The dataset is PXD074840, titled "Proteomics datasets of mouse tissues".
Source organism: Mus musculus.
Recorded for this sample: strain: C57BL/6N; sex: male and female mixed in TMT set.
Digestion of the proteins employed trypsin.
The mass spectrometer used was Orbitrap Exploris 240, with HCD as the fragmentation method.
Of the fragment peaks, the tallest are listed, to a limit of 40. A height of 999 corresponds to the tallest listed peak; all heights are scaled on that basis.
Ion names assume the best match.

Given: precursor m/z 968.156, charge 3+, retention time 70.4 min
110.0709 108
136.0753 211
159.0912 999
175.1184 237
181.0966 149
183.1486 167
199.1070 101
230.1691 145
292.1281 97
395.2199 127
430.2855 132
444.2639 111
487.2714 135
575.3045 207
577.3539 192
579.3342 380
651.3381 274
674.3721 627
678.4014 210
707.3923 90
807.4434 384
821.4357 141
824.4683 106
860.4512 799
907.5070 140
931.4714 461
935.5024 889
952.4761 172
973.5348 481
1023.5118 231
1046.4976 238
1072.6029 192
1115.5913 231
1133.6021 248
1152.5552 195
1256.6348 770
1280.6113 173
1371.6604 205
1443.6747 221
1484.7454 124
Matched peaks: {"110.0709": "imm. H", "136.0753": "imm. Y", "159.0912": "imm. W", "175.1184": "y1", "230.1691": "intact tag", "292.1281": "int. YQ", "444.2639": "b2", "575.3045": "b3", "579.3342": "y5", "674.3721": "b4", "707.3923": "y6", "821.4357": "y7", "860.4512": "b5", "952.4761": "y8", "973.5348": "b6", "1023.5118": "y9", "1072.6029": "b7", "1152.5552": "y10", "1280.6113": "y11", "1443.6747": "y12"}
First choice: (tmt)-VDMVWIVGGSSVYQEAMNQPGHLR
Match probability: 0.99
Calculated mass: 2901.4469 Da
Explained intensity: 52%
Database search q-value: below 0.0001
Protein match: Dihydrofolate reductase (Dhfr, P00375)
Organism: Mus musculus
Measured neutral mass: 2901.446 Da